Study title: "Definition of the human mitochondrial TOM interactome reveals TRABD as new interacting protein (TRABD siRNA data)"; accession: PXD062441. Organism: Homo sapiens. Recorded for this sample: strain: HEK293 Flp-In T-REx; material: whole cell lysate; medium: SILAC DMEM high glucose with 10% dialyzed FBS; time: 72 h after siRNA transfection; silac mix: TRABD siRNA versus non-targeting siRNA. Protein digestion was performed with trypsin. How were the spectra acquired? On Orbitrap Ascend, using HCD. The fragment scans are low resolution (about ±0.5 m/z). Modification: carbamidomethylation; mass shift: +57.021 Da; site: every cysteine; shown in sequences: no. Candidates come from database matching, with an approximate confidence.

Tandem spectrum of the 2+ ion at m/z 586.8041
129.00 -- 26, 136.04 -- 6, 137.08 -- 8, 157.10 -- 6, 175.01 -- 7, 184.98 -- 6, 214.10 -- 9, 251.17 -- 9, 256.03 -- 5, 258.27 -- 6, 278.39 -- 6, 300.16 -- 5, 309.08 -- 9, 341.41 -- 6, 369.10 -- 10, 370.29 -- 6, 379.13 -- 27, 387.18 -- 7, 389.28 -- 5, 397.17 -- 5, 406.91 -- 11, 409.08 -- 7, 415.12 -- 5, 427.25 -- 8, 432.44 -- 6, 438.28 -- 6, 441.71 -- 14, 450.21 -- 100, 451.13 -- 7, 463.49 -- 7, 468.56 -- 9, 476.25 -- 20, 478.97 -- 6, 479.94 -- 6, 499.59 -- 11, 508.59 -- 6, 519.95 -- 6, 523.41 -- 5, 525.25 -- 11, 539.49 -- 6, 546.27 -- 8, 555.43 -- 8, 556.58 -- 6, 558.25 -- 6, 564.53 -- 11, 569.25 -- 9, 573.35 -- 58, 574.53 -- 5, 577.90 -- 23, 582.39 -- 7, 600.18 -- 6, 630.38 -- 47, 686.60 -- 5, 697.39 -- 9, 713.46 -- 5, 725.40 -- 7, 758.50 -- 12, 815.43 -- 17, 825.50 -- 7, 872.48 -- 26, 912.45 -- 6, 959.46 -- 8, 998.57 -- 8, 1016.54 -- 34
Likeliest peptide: GVGSGGQGPPPPR(+10.01) [secure]
Formula: C43[13C]6H79N13[15N]4O16; Theoretical neutral mass: 1171.5973 Da; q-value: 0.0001; Neutral mass: 1171.594 Da; Residues whose order the peaks leave open: G1-V2, P11-R13
Fragment ions:
mz,ion
129.00,a2
157.10,b2
214.10,b3
379.13,y3
387.18,a6
397.17,b6-H2O
415.12,b6
476.25,y4
525.25,b7-H2O
555.43,y5-H2O
573.35,y5
574.53,y5 13C
577.90,precursor-H2O²⁺
582.39,b8-H2O
600.18,b8
630.38,y6
697.39,b9
758.50,y7
815.43,y8
872.48,y9
959.46,y10
998.57,y11-H2O
1016.54,y11